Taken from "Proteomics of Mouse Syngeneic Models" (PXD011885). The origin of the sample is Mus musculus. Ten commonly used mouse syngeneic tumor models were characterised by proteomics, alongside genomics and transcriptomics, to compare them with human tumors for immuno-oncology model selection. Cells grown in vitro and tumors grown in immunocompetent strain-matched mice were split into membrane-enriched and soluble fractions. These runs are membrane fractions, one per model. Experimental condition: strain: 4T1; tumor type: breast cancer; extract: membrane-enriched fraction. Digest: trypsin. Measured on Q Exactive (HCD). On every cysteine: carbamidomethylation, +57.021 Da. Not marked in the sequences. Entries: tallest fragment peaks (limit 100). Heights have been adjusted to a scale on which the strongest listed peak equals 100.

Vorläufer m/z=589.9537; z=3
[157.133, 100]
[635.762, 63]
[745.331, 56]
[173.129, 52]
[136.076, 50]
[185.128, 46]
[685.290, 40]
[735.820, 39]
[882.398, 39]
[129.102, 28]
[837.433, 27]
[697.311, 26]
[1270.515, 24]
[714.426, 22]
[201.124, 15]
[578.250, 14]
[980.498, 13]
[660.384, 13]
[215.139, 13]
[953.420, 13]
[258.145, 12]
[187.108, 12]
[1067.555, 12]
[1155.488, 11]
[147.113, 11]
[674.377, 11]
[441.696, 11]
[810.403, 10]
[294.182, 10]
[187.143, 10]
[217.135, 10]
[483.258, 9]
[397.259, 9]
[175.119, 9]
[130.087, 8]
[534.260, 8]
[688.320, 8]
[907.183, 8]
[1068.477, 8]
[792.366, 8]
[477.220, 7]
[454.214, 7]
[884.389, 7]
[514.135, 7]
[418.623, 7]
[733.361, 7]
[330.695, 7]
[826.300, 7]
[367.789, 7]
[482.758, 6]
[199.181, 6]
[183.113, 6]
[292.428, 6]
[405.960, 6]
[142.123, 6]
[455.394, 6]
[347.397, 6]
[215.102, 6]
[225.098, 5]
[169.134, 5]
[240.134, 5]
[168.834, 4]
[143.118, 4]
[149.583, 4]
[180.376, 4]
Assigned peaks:
147.113 → y1
294.182 → y2
454.214 → y3
688.320 → y5
745.331 → y6
882.398 → y7
441.696 → y7^2
953.420 → y8
477.220 → y8^2
1068.477 → y9
1155.488 → y10
578.250 → y10^2
1270.515 → y11
635.762 → y11^2
685.290 → y12^2
735.820 → y13^2
792.366 → y14^2
185.128 → b2
129.102 → y1-H2O
130.087 → y1-NH3
157.133 → a2
173.129 → int. TV-CO
183.113 → int. TV-H2O
187.108 → int. VD-CO
187.143 → int. LT-CO
201.124 → int. TV
215.102 → int. VD
215.139 → int. LT
Putative peptide: ALLTVDSDAHGSFCFK - 99%
PTMs: only the fixed ones
Elemental formula: C78H118N20O25S
Monoisotopic mass: 1766.8298 Da
Explained intensity: 64%
Bonds covered: 13 of 15
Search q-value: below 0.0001
Protein match: BOS complex subunit NOMO1 (Nomo1, Q6GQT9)
Position in protein: 433-448
Taxon: Mus musculus